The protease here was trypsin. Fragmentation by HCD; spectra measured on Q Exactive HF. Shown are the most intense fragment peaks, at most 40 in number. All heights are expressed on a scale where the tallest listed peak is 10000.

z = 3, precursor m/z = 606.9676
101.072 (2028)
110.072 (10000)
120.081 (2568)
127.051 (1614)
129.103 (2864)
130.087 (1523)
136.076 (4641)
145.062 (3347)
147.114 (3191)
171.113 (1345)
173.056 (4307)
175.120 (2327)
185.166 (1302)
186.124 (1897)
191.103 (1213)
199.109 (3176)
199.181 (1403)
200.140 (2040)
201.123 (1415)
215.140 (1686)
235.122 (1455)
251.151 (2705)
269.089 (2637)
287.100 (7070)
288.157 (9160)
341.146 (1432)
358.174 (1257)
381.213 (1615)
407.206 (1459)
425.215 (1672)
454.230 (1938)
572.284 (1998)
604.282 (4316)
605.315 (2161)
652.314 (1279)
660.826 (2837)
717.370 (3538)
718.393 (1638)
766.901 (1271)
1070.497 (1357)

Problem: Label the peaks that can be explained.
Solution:
immonium H: 110.07
y(3): 288.16
b(3): 287.10
y(10)++: 604.28
b(2): 173.06
y(12)++: 717.37
a(2): 145.06
int(PT): 199.11
y(11)++: 660.83
int(LH): 251.15
b(3)-H2O: 269.09
immonium Q: 101.07
y(10)-CH4SO++: 572.28
y(4): 425.22
y(4)-H2O: 407.21
int(HP): 235.12
y(9): 1070.50
int(PT-CO): 171.11
y(11)-NH3++: 652.31
y(13)++: 766.90
y(2): 191.10

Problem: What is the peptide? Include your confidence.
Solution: DGNVLLHEM(+15.99)QIQHPTA (99%)

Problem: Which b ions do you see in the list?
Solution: b2 and b3.